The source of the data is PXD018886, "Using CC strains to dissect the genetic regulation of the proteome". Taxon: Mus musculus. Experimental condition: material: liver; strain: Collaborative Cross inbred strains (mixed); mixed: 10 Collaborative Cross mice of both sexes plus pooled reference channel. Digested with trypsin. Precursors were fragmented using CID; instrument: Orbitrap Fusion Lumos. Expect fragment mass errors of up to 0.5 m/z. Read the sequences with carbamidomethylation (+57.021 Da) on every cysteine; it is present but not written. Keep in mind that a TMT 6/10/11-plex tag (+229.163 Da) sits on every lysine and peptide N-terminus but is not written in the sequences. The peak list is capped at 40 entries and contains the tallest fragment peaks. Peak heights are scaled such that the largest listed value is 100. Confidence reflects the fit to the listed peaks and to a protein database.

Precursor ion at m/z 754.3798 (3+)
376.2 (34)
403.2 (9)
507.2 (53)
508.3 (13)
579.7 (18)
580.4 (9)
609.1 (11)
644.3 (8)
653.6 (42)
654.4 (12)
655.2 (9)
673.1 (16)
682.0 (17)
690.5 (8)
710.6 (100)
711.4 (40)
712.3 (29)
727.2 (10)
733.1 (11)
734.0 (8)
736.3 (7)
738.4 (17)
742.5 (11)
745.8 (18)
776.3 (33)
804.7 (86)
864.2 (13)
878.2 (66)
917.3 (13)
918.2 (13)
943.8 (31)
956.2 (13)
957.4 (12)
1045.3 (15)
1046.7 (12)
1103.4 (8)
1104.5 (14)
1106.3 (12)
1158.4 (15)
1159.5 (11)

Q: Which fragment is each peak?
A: 376.2 is y1 +K; 507.2 is y2 +M; 956.2 is y7; 1103.4 is y8 +M[Oxidation]; 609.1 is y9++ +I; 644.3 is b4; 917.3 is b6 +CI; 1045.3 is b7 +Q; 1158.4 is b8 +I; 579.7 is b8++; 653.6 is b9++ +M[Oxidation]; 682.0 is b10++ +G; 710.6 is b11++ +G; 804.7 is b13++ +MG; 878.2 is b14++ +F; 943.8 is b15++ +M; 776.3 is b12++ or a5; 508.3 is y2 isotope; 1159.5 is b8 isotope

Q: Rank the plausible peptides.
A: VADECIQIM[Oxidation]GGMGFMK
Est. probability: 0.99

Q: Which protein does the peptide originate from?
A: Very long-chain specific acyl-CoA dehydrogenase, mitochondrial (Acadvl, P50544), residues 430 to 445.